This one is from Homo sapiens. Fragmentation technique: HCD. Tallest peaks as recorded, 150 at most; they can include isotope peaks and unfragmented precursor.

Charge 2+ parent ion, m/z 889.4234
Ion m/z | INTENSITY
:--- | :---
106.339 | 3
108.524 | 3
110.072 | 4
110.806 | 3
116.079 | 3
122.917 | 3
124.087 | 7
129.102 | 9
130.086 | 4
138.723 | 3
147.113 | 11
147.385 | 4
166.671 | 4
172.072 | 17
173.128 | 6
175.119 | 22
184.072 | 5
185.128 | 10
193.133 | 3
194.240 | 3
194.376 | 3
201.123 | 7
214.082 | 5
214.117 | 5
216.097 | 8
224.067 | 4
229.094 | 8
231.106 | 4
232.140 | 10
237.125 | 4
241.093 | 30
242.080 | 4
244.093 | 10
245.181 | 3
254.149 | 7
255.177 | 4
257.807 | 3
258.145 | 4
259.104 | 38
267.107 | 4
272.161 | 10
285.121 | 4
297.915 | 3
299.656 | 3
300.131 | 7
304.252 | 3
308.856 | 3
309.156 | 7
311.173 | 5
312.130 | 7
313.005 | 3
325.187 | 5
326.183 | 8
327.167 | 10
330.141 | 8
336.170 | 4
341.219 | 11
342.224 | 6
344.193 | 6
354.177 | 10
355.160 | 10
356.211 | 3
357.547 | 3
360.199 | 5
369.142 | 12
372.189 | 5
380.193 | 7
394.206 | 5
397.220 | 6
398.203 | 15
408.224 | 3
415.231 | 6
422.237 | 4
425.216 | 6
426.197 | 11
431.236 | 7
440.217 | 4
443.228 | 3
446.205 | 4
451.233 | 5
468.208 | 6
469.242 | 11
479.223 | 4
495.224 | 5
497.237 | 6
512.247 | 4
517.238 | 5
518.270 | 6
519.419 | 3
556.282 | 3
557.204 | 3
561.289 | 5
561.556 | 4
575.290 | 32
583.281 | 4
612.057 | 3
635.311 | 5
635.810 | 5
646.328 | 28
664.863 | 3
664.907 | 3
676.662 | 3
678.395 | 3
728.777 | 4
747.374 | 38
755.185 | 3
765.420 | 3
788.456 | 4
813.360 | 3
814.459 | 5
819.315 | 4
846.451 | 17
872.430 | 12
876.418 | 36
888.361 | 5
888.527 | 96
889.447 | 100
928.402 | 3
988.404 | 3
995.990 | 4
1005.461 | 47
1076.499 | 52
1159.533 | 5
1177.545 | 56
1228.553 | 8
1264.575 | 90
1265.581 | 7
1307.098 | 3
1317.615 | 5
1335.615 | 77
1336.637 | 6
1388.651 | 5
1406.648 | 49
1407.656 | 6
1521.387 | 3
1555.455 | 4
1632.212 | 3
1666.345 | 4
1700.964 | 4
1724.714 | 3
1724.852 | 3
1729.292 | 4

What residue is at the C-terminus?
Arginine, written R.

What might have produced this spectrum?
GNSLAASTAEETAGSAQGR
Assignment confidence: confident

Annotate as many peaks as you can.
b2 (172.07), internal-SL-CO (173.13), y1 (175.12), internal-LA (185.13), internal-SL (201.12), internal-AGS (216.10), a3 (231.11), y2 (232.14), b3-H2O (241.09), b3-NH3 (242.08), internal-SLA-H2O (254.15), b3 (259.10), internal-SLA (272.16), a4 (344.19), b4-H2O (354.18), b4-NH3 (355.16), y3 (360.20), b4 (372.19), a5 (415.23), b5-H2O (425.22), b5-NH3 (426.20), y4 (431.24), b5 (443.23), b6-NH3 (497.24), y5 (518.27), y6 (575.29), b7-H2O (583.28), y7 (646.33), y8 (747.37), y9 (876.42), y10 (1005.46), y11 (1076.50), y12-H2O (1159.53), y12 (1177.55), y13 (1264.58), y13+i (1265.58), y14-H2O (1317.62), y14 (1335.62), y15-H2O (1388.65), y15 (1406.65), y15+i (1407.66)

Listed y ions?
y1, y2, y3, y4, y5, y6, y7, y8, y9, y10, y11, y12, y13, y14 and y15.

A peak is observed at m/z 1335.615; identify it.
Ion: y14. m/z: 1335.615. Corresponds to the last 14 residues (ASTAEETAGSAQGR), charge 1+.

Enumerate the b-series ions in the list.
b2, b3, b4 and b5.